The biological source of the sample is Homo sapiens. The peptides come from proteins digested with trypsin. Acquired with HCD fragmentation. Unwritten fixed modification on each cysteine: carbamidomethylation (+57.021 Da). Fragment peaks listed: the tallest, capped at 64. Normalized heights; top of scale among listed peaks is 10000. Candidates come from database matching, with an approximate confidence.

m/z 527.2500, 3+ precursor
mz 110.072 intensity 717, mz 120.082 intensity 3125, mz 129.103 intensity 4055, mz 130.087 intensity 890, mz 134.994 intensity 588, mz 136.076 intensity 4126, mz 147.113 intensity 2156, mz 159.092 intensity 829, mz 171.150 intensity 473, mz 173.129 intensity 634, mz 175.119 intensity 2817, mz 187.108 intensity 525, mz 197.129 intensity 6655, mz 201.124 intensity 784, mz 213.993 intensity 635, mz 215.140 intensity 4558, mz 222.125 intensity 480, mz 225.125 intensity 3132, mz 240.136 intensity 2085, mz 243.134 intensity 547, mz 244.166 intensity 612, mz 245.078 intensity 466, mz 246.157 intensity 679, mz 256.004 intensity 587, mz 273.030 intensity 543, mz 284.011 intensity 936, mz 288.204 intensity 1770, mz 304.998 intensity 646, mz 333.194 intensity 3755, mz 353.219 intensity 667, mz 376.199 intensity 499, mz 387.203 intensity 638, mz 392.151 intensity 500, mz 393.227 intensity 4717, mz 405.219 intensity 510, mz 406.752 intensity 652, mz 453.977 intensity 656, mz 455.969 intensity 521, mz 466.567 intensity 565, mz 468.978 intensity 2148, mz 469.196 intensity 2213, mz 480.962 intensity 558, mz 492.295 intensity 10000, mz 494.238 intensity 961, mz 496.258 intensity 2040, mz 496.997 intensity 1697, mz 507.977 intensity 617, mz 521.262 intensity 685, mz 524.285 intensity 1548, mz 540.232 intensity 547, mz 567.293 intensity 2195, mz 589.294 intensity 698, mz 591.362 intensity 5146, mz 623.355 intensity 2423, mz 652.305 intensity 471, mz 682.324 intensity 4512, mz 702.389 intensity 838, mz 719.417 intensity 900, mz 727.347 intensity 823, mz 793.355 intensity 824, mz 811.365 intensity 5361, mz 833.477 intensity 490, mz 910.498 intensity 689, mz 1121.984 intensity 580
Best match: EEFPN[Deamidated]ENQVVFAR
Confidence: 0.60
Not ruled out: EEFPNEN[Deamidated]QVVFAR, probability 0.20
The fragments leave the site open.
Protein: Endoplasmic reticulum resident protein 44 (ERP44, Q9BS26)
Fragment matches for the leading candidate: y1 +R (175.119), y2 +A (246.157), y3 +F (393.227), y4 +V (492.295), y5 +V (591.362), y6 +Q (719.417), y7 +N (833.477), y3-17 (376.199), y6-17 (702.389), Imm-F (120.082)